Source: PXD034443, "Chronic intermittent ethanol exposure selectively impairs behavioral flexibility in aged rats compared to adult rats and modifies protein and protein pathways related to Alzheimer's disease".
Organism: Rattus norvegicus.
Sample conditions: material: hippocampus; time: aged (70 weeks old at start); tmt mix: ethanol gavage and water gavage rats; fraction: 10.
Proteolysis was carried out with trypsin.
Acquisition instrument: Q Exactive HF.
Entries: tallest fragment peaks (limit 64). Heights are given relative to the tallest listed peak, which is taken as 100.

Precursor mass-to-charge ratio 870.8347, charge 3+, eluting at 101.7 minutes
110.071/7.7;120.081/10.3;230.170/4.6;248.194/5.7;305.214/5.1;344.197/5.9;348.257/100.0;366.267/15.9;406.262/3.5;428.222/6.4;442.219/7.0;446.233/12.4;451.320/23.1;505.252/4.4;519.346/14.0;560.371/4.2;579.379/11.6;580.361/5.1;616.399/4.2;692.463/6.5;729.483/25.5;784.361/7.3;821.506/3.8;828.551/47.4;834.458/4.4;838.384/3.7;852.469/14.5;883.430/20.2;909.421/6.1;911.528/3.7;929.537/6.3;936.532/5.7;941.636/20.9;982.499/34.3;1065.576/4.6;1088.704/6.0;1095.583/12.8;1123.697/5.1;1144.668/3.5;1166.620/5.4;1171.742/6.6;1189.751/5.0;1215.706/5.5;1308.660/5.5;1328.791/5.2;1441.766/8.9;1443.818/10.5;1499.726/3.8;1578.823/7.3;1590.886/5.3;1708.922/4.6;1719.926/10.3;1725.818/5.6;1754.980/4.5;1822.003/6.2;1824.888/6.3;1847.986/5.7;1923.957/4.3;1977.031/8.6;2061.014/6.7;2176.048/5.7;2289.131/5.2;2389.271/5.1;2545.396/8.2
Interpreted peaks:
120.08	imm(F)
305.21	intact tag
406.26	b1
451.32	y1
519.35	b2
579.38	y2
616.40	b3
692.46	y3
729.48	b4
821.51	y4
828.55	b5
936.53	y5
941.64	b6
1065.58	y6
1088.70	b7
1171.74	b8-H2O
1189.75	b8
1308.66	y8
Possible peptides: {"[+304.2071]-TIPLVLFTINEEDELQK[+304.2071]": 0.99}
Formula: C107[13C]14H198N22[15N]4O36
Error: +0.4 ppm
Bonds covered: 15 of 16
Residues the ladder does not order: N10-E11